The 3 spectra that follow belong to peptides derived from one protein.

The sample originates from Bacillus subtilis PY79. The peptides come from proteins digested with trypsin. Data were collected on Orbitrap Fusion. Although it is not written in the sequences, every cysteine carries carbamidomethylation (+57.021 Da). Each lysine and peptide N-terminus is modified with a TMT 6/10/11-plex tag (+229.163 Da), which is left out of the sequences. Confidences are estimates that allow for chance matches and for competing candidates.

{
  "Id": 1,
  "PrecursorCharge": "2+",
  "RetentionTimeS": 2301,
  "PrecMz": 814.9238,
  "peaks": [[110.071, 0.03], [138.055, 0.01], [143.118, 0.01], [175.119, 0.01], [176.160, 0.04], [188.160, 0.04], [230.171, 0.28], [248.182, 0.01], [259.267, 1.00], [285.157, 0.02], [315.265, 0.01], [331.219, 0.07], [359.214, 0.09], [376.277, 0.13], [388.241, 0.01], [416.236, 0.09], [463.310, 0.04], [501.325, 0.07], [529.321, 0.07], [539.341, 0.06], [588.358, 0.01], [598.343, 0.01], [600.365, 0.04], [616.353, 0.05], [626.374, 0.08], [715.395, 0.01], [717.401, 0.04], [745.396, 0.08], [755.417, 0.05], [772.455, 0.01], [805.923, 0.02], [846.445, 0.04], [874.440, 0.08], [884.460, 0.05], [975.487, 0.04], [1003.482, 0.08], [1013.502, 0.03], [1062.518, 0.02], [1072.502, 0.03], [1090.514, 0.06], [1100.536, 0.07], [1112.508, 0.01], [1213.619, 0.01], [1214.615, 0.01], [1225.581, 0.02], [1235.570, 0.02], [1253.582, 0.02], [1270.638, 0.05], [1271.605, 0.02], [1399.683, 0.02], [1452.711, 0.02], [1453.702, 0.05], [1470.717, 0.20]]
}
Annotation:
376.277	y1
539.341	y2
626.374	y3
755.417	y4
884.460	y5
1013.502	y6
1100.536	y7
1213.619	y8
1270.638	y9
359.214	b1
416.236	b2
529.321	b3
616.353	b4
745.396	b5
874.440	b6
1003.482	b7
1090.514	b8
1253.582	b9
598.343	b4-H2O
1072.502	b8-H2O
1235.570	b9-H2O
331.219	a1
388.241	a2
501.325	a3
588.358	a4
717.401	a5
846.445	a6
975.487	a7
1062.518	a8
1225.581	a9
805.923	parent-H2O^2+
230.171	whole tag
1214.615	y8 M+1
Best hit: EGLSEEESYK - very high, 99%

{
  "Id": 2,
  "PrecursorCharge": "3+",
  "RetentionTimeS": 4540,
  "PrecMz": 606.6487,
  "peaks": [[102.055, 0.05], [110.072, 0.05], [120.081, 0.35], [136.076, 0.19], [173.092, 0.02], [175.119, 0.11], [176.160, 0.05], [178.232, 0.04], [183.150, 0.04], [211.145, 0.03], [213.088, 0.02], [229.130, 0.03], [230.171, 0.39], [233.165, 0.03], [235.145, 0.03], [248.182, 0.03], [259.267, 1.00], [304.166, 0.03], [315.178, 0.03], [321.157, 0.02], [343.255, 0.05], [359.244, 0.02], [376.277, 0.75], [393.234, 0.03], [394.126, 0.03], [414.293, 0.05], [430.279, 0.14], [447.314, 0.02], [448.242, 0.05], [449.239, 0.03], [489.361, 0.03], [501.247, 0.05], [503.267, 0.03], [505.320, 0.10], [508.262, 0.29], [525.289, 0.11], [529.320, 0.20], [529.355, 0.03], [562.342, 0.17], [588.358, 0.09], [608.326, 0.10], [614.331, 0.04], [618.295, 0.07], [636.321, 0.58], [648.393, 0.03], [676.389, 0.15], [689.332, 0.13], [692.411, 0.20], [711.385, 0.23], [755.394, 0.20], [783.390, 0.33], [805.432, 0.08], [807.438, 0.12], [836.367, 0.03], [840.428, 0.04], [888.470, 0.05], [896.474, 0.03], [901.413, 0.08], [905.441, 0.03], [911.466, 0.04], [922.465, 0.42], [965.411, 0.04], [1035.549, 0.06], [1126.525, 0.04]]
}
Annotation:
175.119	y1
359.244	y3
430.279	y4
692.411	y6
807.438	y7
922.465	y8
1035.549	y9
393.234	b1
508.262	b2
636.321	b3
783.390	b4
896.474	b5
1126.525	b7
229.130	y2-NH3
905.441	y8-NH3
608.326	a3
755.394	a4
394.126	DDY internal
120.081	imm(F)
136.076	imm(Y)
230.171	whole tag
Best hit: YDQFIDDYVALAR - very high, 99%

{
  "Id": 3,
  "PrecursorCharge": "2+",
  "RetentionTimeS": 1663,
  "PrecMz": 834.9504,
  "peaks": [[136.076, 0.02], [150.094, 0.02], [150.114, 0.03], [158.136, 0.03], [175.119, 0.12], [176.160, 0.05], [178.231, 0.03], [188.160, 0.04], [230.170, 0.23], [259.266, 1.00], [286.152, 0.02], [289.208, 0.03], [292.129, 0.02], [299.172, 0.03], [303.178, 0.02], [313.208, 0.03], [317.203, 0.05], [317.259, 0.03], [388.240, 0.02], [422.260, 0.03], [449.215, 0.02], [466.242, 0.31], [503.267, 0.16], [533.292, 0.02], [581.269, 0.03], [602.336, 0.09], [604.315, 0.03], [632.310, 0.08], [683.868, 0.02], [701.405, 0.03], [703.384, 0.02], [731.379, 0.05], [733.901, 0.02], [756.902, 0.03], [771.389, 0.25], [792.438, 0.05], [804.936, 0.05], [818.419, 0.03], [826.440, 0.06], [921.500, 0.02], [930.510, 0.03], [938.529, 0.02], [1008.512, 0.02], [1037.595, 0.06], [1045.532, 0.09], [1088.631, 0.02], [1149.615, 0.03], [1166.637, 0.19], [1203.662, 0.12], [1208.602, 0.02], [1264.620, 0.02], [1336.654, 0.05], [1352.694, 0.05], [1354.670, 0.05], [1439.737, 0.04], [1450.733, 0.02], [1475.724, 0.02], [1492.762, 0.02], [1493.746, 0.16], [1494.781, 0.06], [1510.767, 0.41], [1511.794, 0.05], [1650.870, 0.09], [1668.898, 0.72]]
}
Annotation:
175.119	y1
303.178	y2
466.242	y3
581.269	y4
938.529	y5
1037.595	y6
1166.637	y7
1352.694	y9
317.203	b1
388.240	b2
503.267	b3
632.310	b4
731.379	b5
1088.631	b6
1203.662	b7
602.336	b7^2+
683.868	b8^2+
1494.781	b9
286.152	y2-NH3
449.215	y3-NH3
921.500	y5-NH3
1149.615	y7-NH3
289.208	a1
604.315	a4
703.384	a5
826.440	parent-NH3^2+
1668.898	parent
701.405	DEVK internal
136.076	imm(Y)
230.170	whole tag
Best hit: SADEVKDYQR - very high, 99%

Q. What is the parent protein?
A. NAD-dependent malic enzyme 3 (malS, O34389).

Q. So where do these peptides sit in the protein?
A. YDQFIDDYVALAR (226-238), EGLSEEESYK (324-333), SADEVKDYQR (361-370).

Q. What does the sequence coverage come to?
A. A total of 33 of 566 residues (6%).